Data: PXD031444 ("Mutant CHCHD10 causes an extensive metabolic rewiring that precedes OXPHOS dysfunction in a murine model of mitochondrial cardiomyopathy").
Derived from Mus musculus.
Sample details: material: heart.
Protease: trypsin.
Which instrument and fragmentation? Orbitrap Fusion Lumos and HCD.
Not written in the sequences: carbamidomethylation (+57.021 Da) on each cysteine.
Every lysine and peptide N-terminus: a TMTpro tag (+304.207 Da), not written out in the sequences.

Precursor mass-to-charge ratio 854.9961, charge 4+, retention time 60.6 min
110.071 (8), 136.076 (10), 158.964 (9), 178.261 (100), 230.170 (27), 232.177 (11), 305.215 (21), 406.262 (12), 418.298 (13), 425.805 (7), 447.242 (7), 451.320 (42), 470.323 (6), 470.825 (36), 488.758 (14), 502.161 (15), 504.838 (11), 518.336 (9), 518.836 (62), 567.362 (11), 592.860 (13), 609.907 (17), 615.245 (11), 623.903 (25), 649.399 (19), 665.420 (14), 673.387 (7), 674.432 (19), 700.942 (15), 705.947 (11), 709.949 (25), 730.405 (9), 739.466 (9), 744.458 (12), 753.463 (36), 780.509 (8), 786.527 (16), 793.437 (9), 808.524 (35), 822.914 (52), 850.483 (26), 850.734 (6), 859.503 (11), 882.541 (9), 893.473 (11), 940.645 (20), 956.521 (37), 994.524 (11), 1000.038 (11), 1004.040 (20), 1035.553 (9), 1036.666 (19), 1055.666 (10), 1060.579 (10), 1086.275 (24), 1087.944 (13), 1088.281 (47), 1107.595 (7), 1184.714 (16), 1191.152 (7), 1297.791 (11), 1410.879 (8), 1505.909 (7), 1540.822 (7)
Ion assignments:
cleaved tag: 305.215
b1+: 418.298
b2++: 425.805
y1+: 451.320
y3++: 470.825
int. PDCE: 502.161
b4++: 518.836
b5++: 567.362
y5++: 592.860
int. PDCEI: 615.245
b6++: 623.903
y6++: 649.399
b7-H2O++: 665.420
b7++: 674.432
b8-H2O++: 700.942
y7++: 705.947
b8++: 709.949
b9-H2O++: 744.458
b9++: 753.463
y9++: 850.483
precursor-NH3++++: 850.734
b11++: 859.503
y3+: 940.645
y11++: 956.521
y12++: 1000.038
b13++: 1004.040
y13++: 1035.553
b4+: 1036.666
y4+: 1055.666
b14++: 1060.579
y5+: 1184.714
y16++: 1191.152
y6+: 1297.791
y7+: 1410.879
b9+: 1505.909
Best hit: LKGEPLTASPDCEIIEDGKK
Probability correct: 0.99
Monoisotopic mass: 3415.9379 Da
Mass error: +5.1 ppm
Intensity explained: 55%
Bonds covered: 15 of 19
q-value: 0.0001
Species: Mus musculus
Residues the ladder does not order: G3-E4, P10-D11, C12-E13, G18-K19